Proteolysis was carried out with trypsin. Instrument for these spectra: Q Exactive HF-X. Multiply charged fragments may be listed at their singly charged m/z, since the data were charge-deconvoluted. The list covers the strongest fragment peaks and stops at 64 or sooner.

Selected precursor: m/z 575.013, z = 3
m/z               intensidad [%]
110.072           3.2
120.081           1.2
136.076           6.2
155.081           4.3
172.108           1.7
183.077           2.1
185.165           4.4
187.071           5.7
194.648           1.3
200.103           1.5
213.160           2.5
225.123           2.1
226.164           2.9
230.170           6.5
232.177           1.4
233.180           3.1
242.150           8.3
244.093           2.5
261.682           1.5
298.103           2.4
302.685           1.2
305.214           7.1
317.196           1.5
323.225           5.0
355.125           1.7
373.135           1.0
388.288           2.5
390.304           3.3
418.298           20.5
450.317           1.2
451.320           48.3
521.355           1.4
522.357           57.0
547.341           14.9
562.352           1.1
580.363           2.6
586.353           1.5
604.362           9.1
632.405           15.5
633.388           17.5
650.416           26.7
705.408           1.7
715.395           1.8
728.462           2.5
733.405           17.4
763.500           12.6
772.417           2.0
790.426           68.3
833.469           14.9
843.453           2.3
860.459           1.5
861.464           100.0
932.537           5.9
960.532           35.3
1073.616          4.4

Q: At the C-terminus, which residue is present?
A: Lysine, i.e. K.

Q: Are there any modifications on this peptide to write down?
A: Yes, the peptide bears a TMTpro tag on the N-terminus and a TMTpro tag on K11.

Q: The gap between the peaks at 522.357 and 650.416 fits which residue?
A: It works out to 128.059, which fits glutamine (Q) (residue mass 128.059).

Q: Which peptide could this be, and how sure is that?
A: {"(+304.21)-IEGEGAVLQAK(+304.21)": "very strong, 99%"}

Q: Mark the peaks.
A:
- int QA-CO, 172.11
- int VL-CO, 185.17
- int EG, 187.07
- int QA, 200.10
- int VL, 213.16
- y1++, 226.16
- int LQ, 242.15
- int GEG, 244.09
- y2++, 261.68
- cleaved tag, 305.21
- y3-NH3++, 317.20
- int EGEG, 373.14
- a1, 390.30
- b1, 418.30
- y1, 451.32
- y2, 522.36
- b2, 547.34
- b3-H2O, 586.35
- b3, 604.36
- y3-H2O, 632.41
- y3-NH3, 633.39
- y3, 650.42
- a4, 705.41
- b4-H2O, 715.40
- b4, 733.41
- y4, 763.50
- b5-H2O, 772.42
- b5, 790.43
- a6, 833.47
- b6-H2O, 843.45
- b6, 861.46
- a7, 932.54
- b7, 960.53
- b8, 1073.62

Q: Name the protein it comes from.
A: Major vault protein (MVP, A0A9F2NVN6), residues 721 to 731.

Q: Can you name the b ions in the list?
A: b1, b2, b3, b4, b5, b6, b7 and b8.